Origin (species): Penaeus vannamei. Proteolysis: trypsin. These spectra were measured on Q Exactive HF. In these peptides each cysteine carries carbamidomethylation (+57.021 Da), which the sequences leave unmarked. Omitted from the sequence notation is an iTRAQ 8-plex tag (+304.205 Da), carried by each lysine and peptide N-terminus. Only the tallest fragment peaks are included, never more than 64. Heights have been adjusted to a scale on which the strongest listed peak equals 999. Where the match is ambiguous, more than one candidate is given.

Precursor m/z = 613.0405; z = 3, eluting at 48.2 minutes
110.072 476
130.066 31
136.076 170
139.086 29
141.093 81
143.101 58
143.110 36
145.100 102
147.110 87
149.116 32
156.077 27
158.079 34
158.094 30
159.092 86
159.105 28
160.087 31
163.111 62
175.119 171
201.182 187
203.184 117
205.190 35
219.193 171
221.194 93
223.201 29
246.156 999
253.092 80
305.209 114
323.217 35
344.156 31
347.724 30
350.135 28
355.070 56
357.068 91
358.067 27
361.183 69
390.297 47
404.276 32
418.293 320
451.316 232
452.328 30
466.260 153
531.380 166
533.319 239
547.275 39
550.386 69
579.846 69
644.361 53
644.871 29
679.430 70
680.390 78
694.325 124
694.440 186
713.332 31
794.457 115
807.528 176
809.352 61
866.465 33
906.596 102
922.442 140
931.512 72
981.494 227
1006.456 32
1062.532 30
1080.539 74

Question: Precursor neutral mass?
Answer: It is 1836.100 Da, since (m/z − 1.00728) × 3 gives that value.

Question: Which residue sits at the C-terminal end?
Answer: K = lysine.

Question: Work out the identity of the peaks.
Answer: 110.07 [immonium H]; 418.29 [b1]; 451.32 [y1]; 694.44 [b3]; 807.53 [b4]; 136.08 [immonium Y]; 531.38 [b2]; 466.26 [y5^2]; 794.46 [y4]; 906.60 [b5]; 931.51 [y5]; 679.43 [y3]; 550.39 [y2]; 579.85 [b7^2]; 644.36 [b8^2]; 390.30 [a1]; 644.87 [y8-H2O^2]

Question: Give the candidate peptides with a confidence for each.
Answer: IIYLVHDEVK 99%

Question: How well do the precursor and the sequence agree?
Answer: The mass error is +1.4 ppm, as the calculated m/z is 613.0396.

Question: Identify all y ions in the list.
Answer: y1, y2, y3, y4 and y5.

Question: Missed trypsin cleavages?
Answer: None.

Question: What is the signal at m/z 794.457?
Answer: That's y4 at m/z 794.457, in other words the last 4 residues (DEVK), charge 1+.